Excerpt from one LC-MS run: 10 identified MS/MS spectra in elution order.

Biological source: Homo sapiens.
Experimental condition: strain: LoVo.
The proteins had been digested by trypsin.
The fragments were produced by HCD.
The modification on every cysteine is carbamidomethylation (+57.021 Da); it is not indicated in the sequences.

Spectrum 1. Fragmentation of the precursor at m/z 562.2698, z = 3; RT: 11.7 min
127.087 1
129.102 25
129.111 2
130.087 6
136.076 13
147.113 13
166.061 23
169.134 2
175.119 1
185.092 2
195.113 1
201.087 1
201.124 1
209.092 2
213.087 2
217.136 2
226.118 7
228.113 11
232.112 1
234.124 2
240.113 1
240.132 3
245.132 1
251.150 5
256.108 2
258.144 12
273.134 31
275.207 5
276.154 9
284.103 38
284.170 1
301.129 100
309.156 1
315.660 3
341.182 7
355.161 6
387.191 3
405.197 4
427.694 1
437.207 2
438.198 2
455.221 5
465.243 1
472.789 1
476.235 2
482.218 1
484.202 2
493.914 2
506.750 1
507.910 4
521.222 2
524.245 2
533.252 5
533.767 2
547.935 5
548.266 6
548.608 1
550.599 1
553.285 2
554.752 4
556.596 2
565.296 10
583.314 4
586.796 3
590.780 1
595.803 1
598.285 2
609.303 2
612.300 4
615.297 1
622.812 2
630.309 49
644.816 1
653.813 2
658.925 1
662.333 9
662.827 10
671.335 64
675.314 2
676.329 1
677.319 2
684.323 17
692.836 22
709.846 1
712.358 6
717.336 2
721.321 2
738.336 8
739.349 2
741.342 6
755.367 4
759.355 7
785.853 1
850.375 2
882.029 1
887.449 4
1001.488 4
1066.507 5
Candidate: (+43.01)-YHPDKNKEPGAEEK (confidence 99%)
Ion assignments:
* 671.34 = y12^2
* 630.31 = y6
* 129.10 = y1-18
* 147.11 = y1
* 136.08 = imm. Y
* 258.14 = y2-18
* 662.83 = y12-17^2
* 565.30 = y10^2
* 276.15 = y2
* 662.33 = y12-18^2
* 226.12 = internal-PGA
* 759.36 = y7
* 341.18 = internal-PDK
* 712.36 = internal-PDKNKE
* 741.34 = y7-18
* 130.09 = y1-17
* 355.16 = internal-EPGA
* 533.25 = y5
* 1001.49 = y9
* 612.30 = y6-18
* 887.45 = y8
* 405.20 = y3
* 315.66 = y6^2
* 387.19 = y3-18
* 484.20 = internal-PGAEE
* 622.81 = y11^2
* 476.24 = y4
* 556.60 = parent-17^3

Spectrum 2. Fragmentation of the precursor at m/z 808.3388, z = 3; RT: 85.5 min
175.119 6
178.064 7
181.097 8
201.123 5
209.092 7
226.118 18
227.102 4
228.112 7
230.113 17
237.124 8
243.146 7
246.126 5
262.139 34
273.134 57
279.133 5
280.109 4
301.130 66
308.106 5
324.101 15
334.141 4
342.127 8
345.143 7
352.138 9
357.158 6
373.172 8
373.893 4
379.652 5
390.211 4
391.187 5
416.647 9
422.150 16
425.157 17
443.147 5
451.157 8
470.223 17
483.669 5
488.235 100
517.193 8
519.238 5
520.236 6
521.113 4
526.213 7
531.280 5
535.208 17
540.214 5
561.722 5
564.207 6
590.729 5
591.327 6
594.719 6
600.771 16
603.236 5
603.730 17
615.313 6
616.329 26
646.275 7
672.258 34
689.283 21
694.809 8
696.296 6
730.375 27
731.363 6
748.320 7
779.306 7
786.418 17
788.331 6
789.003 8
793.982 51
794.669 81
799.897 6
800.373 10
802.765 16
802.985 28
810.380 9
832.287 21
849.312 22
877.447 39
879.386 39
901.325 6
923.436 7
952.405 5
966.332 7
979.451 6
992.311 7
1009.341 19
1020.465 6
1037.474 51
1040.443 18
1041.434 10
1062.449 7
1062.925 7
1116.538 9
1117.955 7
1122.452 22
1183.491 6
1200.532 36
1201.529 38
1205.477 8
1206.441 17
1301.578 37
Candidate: (+43.01)-HYCGKCCLTYCFNKPEDK (confidence 95%)
Ion assignments:
* 488.24 = y4
* 1037.47 = y8
* 877.45 = y7
* 1201.53 = y9 iso1
* 1301.58 = y10
* 1200.53 = y9
* 672.26 = b5-17
* 262.14 = y2
* 730.38 = y6
* 616.33 = y5
* 849.31 = b6
* 832.29 = b6-17
* 689.28 = b5
* 1009.34 = b7
* 1040.44 = y16^2
* 470.22 = y4-18
* 425.16 = b6^2
* 603.73 = b9-17^2
* 1206.44 = b9-17
* 600.77 = y9^2
* 422.15 = internal-CFN
* 324.10 = internal-YC
* 416.65 = b6-17^2
* 342.13 = internal-PED
* 1205.48 = b9-18
* 373.17 = y3-18
* 243.15 = internal-NK
* 748.32 = y17^3
* 345.14 = b5^2
* 209.09 = internal-PE-18
* 992.31 = b7-17
* 1183.49 = y9-17
* 519.24 = y8^2
* 391.19 = y3
* 308.11 = internal-CF
* 561.72 = b8^2
* 603.24 = b9-18^2
* 390.21 = internal-FNK
* 280.11 = internal-CF-28
* 227.10 = internal-PE

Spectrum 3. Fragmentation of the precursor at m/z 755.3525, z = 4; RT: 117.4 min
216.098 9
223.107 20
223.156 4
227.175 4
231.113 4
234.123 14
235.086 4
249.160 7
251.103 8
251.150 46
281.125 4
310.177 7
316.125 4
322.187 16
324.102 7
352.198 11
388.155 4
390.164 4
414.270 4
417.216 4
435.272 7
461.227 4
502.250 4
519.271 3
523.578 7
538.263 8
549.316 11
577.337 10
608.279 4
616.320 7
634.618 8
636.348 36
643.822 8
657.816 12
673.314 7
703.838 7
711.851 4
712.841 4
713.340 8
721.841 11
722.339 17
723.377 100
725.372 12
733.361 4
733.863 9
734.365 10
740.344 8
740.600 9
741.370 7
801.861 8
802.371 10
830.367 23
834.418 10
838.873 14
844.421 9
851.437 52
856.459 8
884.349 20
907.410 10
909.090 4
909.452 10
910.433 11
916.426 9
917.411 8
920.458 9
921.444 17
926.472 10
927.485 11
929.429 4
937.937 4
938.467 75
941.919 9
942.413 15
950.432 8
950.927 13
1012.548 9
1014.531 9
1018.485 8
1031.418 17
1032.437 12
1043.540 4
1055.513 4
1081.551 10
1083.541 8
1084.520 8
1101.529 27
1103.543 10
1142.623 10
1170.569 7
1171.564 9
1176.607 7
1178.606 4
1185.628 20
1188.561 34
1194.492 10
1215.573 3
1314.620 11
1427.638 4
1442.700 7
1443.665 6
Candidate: IHTGEKPYECVQCGK(+43.01)SYSQSSNLFR (confidence 99%)
Ion assignments:
* 723.38 = y6
* 938.47 = y8
* 851.44 = y7
* 251.15 = b2
* 636.35 = y5
* 1188.56 = y10
* 1101.53 = y9
* 830.37 = b14^2
* 223.11 = internal-SY-28
* 921.44 = y8-17
* 722.34 = b12^2 iso1
* 322.19 = y2
* 950.93 = b16-17^2
* 1032.44 = b17-17^2
* 657.82 = b11^2
* 549.32 = y4
* 721.84 = b12^2
* 1314.62 = b11
* 352.20 = b3
* 907.41 = b15-17^2
* 834.42 = y7-17
* 909.45 = b8-17
* 926.47 = b8
* 216.10 = internal-SQ
* 1171.56 = y10-18 iso1
* 920.46 = y8-18
* 251.10 = internal-SY
* 950.43 = b16-18^2
* 801.86 = b13^2
* 1084.52 = y9-17
* 538.26 = b5
* 1170.57 = y10-18
* 435.27 = y3
* 223.16 = a2
* 1055.51 = b9
* 608.28 = b10^2
* 712.84 = b12-18^2
* 390.16 = internal-PYE
* 417.22 = y7-18^2
* 461.23 = y8-17^2

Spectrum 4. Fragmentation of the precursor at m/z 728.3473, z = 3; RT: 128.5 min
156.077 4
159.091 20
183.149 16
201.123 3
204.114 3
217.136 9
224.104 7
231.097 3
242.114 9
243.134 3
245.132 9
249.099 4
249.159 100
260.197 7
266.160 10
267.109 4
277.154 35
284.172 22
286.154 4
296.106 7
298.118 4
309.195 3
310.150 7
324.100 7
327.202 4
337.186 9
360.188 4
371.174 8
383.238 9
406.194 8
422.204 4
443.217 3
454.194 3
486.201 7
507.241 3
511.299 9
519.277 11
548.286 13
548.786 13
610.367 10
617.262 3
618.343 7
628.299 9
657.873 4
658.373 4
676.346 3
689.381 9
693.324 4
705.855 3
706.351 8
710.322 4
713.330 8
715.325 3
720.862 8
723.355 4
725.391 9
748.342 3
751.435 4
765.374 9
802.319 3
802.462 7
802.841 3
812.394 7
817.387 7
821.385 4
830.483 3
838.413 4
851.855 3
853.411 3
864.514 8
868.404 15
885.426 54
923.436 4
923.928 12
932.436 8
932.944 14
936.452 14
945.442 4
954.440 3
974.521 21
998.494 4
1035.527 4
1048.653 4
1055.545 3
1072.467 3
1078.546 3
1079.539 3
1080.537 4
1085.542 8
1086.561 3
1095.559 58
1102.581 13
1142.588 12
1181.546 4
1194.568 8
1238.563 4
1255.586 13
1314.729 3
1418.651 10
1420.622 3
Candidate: (+43.01)-YLETSKYCPICDVQVHK (confidence 98%)
Ion assignments:
* 1095.56 = y9
* 885.43 = y7
* 284.17 = y2
* 868.40 = y7-17
* 932.94 = y15^2 iso1
* 1255.59 = y10
* 548.79 = y9^2 iso1
* 548.29 = y9^2
* 923.93 = y15-17^2
* 266.16 = y2-18
* 1418.65 = y11
* 610.37 = y5
* 765.37 = b6
* 725.39 = y6
* 628.30 = y10^2
* 511.30 = y4
* 383.24 = y3
* 713.33 = internal-PICDVQ
* 371.17 = internal-CPI
* 932.44 = y15^2
* 817.39 = y13^2
* 486.20 = internal-PICD
* 998.49 = y8
* 923.44 = y15-18^2
* 327.20 = internal-VQV
* 1238.56 = y10-17
* 748.34 = b6-17
* 443.22 = y7^2
* 1078.55 = y9-17

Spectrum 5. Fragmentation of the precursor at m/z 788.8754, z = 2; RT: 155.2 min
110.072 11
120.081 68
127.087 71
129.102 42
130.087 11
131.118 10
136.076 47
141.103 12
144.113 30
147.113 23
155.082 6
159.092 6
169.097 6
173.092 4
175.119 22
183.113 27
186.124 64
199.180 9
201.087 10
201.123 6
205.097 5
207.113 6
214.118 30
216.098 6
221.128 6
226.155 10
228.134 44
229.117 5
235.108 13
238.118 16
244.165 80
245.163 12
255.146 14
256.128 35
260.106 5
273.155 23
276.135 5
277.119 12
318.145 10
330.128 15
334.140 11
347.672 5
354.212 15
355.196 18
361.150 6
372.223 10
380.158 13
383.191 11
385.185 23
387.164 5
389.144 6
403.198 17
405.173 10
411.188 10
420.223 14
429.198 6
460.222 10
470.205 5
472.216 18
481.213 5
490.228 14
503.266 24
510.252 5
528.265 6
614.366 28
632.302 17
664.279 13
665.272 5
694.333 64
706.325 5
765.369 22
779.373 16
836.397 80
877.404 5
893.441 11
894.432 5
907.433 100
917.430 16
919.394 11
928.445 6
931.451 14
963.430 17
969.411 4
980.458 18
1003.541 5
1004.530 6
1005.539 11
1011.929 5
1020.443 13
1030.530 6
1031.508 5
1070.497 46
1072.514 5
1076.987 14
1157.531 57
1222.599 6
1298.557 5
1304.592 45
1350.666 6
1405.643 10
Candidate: (+43.01)-KTFSYAGFEMQPK (confidence 99%)
Ion assignments:
* 907.43 = y8
* 836.40 = y7
* 244.17 = y2
* 120.08 = imm. F
* 1157.53 = y10
* 136.08 = imm. Y
* 1070.50 = y9
* 1304.59 = y11
* 129.10 = y1-18
* 256.13 = b2-17
* 144.11 = a1
* 503.27 = y4
* 273.16 = b2
* 147.11 = y1
* 355.20 = y3-17
* 632.30 = y5
* 403.20 = b3-17
* 779.37 = y6
* 354.21 = y3-18
* 490.23 = b4-17
* 420.22 = b3
* 255.15 = b2-18
* 235.11 = internal-FS
* 277.12 = internal-FE
* 245.16 = a2
* 130.09 = y1-17
* 334.14 = internal-GFE
* 372.22 = y3
* 405.17 = internal-AGFE
* 226.16 = y2-18
* 1405.64 = y12
* 207.11 = internal-FS-28
* 260.11 = internal-MQ
* 205.10 = internal-GF
* 276.14 = internal-AGF

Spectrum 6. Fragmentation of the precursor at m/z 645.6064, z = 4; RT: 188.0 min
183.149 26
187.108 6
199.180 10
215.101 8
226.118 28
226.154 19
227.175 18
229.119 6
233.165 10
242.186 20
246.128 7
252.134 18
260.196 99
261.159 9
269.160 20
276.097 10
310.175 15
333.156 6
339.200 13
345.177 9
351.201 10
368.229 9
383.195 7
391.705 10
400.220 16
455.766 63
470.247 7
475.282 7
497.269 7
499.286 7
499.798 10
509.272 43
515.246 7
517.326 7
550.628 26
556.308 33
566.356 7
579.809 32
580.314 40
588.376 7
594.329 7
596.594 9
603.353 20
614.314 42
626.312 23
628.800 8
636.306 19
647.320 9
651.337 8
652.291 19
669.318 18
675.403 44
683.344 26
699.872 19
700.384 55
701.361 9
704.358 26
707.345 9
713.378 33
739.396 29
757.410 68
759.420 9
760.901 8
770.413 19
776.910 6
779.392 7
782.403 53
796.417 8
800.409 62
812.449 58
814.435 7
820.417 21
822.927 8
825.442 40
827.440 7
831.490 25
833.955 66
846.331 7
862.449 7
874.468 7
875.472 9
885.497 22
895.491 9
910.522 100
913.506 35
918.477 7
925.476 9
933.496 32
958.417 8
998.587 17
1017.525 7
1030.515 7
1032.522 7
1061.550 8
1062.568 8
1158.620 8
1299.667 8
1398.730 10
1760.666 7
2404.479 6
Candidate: VKGDVDVSLPK(+43.01)VEGDLKGPEVDIK (confidence 99%)
Ion assignments:
* 260.20 = y2
* 757.41 = y7
* 833.96 = y15^2
* 800.41 = b8
* 700.38 = y6
* 782.40 = b8-18
* 614.31 = b6
* 825.44 = y15-17^2
* 913.51 = b9
* 556.31 = y15^3
* 713.38 = b7
* 739.40 = y7-18
* 885.50 = y8
* 242.19 = y2-18
* 699.87 = y13^2
* 669.32 = internal-PK(+43.01)VEGD
* 998.59 = y9
* 400.22 = b4
* 1398.73 = y13
* 499.80 = y9^2
* 391.71 = b8-18^2
* 895.49 = b9-18
* 368.23 = internal-PK(+43.01)V
* 1299.67 = y12
* 827.44 = y23^3
* 499.29 = b5
* 383.20 = b4-17
* 497.27 = b10-17^2
* 776.91 = y14-17^2

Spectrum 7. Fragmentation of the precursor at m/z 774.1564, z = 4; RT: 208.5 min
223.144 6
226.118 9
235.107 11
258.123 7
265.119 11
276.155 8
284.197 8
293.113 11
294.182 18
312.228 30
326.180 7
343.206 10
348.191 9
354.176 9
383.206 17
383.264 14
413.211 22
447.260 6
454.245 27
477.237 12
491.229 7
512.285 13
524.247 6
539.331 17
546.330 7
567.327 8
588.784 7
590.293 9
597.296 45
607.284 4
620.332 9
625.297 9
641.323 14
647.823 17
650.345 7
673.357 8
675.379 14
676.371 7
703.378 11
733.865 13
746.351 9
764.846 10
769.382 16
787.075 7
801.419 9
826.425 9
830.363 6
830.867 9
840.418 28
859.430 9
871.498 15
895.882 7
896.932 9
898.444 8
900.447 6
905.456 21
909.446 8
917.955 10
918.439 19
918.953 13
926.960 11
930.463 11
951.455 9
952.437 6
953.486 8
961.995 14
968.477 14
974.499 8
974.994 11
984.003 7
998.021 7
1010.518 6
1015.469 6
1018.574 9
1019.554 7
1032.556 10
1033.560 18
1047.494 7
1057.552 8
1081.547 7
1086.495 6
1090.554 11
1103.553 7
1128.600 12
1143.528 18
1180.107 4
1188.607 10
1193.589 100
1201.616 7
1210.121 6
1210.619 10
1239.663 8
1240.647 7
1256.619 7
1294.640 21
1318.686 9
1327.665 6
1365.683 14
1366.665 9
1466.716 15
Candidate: (+43.01)-VVLAYEPVWAIGTGKTATPQQAQEVHEK (confidence 95%)
Ion assignments:
* 1193.59 = y10
* 597.30 = y10^2
* 840.42 = y7
* 454.25 = internal-PVWA
* 413.21 = y3
* 1294.64 = y11
* 905.46 = y17^2
* 383.21 = internal-PVW
* 647.82 = y11^2
* 769.38 = y6
* 1466.72 = y13
* 1365.68 = y12
* 962.00 = y18^2
* 641.32 = y5
* 968.48 = y8
* 733.87 = y13^2
* 512.29 = y4
* 1090.55 = y20^2
* 1188.61 = y22^2
* 896.93 = y17-17^2
* 354.18 = internal-PQQ
* 348.19 = internal-LAY
* 826.43 = y15^2
* 951.46 = y8-17
* 276.16 = y2
* 953.49 = y18-17^2
* 567.33 = internal-PVWAI
* 284.20 = internal-VLA
* 1081.55 = y20-18^2
* 588.78 = y10-17^2
* 447.26 = internal-VLAY
* 1180.11 = y22-17^2

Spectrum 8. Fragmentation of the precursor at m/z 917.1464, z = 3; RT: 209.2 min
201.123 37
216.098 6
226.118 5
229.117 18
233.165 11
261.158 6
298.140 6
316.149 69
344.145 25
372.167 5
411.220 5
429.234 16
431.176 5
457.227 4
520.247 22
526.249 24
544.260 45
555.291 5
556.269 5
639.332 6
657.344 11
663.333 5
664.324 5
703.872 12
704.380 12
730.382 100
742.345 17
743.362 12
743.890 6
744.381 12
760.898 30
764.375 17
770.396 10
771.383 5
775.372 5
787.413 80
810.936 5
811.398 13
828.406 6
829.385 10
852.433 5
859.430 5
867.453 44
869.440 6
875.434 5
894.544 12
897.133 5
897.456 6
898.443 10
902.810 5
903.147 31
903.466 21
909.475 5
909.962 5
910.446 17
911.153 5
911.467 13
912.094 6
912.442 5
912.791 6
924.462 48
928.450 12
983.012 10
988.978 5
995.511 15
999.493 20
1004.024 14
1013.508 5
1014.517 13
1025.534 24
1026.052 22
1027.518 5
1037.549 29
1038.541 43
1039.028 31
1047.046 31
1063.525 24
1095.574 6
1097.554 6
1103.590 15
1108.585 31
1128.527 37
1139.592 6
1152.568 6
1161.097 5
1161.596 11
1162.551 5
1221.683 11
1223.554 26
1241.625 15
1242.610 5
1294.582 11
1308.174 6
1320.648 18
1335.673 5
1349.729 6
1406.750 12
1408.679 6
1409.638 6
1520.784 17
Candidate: SLDLDISK(+43.01)TNVNGGAIALGHPLGGSGSR (confidence 99%)
Ion assignments:
* 730.38 = y8
* 316.15 = b3
* 924.46 = y10
* 544.26 = b5
* 1038.54 = y22-17^2
* 201.12 = b2
* 1047.05 = y22^2
* 1108.59 = y12
* 760.90 = y17^2
* 1037.55 = y11
* 344.15 = internal-DLD
* 526.25 = b5-18
* 520.25 = y6
* 999.49 = b9-17
* 229.12 = internal-LD
* 1520.78 = y17
* 429.23 = b4
* 1103.59 = y23^2
* 911.47 = parent-17^3
* 1406.75 = y16
* 704.38 = y16^2 iso1
* 744.38 = b7
* 703.87 = y16^2
* 1161.60 = y24^2 iso1
* 657.34 = b6
* 898.44 = b8-17
* 298.14 = b3-18
* 897.46 = b8-18
* 639.33 = b6-18
* 1349.73 = y15
* 216.10 = internal-TN
* 1161.10 = y24^2
* 663.33 = b12-18^2
* 411.22 = b4-18
* 457.23 = internal-LDLD

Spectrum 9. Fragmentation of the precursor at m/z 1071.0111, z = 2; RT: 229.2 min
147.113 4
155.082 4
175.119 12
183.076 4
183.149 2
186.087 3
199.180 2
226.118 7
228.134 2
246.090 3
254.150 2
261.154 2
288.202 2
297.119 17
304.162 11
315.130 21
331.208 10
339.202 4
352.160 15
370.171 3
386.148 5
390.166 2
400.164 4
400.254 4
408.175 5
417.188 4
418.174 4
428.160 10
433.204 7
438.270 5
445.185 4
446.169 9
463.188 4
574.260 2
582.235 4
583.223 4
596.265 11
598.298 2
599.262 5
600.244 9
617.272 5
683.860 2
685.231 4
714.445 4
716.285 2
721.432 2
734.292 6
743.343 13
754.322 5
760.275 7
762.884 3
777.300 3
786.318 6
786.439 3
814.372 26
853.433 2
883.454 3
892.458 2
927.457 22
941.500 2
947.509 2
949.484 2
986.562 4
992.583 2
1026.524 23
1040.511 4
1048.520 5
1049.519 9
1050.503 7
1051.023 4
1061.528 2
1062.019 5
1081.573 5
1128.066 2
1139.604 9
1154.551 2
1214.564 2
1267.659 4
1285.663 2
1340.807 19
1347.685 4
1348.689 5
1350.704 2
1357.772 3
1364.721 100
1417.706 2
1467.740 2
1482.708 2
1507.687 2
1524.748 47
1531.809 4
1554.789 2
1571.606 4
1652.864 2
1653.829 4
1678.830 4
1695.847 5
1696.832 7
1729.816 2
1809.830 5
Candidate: EANMK(+43.01)CPQIVIAFYEER (confidence 99%)
Ion assignments:
* 1364.72 = y11
* 1524.75 = y12
* 814.37 = y6
* 1026.52 = y8
* 927.46 = y7
* 315.13 = b3
* 297.12 = b3-18
* 743.34 = y5
* 175.12 = y1
* 304.16 = y2
* 596.27 = y4
* 428.16 = b4-18
* 446.17 = b4
* 1139.60 = y9
* 600.24 = b5-17
* 433.20 = y3
* 226.12 = internal-PQ
* 760.28 = b6-17
* 438.27 = internal-PQIV
* 599.26 = b5-18
* 617.27 = b5
* 1695.85 = y13
* 386.15 = internal-CPQ
* 1348.69 = y11-17 iso1
* 1347.69 = y11-17
* 1678.83 = y13-17
* 339.20 = internal-PQI
* 418.17 = a4
* 417.19 = internal-NMK(+43.01)
* 183.08 = b2-18
* 1267.66 = y10
* 246.09 = internal-NM
* 186.09 = internal-AN
* 777.30 = b6
* 762.88 = y12^2
* 1214.56 = b10

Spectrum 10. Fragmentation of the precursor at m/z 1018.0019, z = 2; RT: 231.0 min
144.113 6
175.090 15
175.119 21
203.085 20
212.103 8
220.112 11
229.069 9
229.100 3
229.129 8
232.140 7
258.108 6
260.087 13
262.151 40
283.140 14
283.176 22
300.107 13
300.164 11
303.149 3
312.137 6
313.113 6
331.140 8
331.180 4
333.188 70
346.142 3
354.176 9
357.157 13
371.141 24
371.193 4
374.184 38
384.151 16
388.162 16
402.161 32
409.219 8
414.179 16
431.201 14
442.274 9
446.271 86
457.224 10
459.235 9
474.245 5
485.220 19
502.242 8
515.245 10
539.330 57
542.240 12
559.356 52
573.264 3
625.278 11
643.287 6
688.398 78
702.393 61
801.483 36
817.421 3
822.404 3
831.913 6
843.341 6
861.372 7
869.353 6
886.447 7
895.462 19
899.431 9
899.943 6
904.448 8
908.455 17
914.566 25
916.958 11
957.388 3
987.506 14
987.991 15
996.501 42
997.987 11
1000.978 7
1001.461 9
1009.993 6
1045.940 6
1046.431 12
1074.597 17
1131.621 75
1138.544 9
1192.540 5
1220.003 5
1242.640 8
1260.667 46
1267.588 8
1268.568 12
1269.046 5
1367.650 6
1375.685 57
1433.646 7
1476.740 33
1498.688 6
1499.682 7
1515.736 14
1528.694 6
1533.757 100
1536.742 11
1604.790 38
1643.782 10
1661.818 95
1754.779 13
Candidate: (+43.01)-AMKGAGTDEGCLIEILASR (confidence 98%)
Ion assignments:
* 1533.76 = y14
* 1661.82 = y16
* 446.27 = y4
* 688.40 = y6
* 1131.62 = y10
* 333.19 = y3
* 1375.69 = y12
* 559.36 = y5
* 1260.67 = y11
* 262.15 = y2
* 374.18 = b3
* 1604.79 = y15
* 801.48 = y7
* 1476.74 = y13
* 914.57 = y8
* 175.12 = y1
* 485.22 = b5-17
* 895.46 = y17^2
* 1074.60 = y9
* 414.18 = b4-17
* 1515.74 = y14-18
* 357.16 = b3-17
* 542.24 = b6-17
* 1242.64 = y11-18
* 331.14 = internal-GCL
* 502.24 = b5
* 886.45 = y17-18^2
* 643.29 = b7-17
* 474.25 = a5
* 822.40 = y16-18^2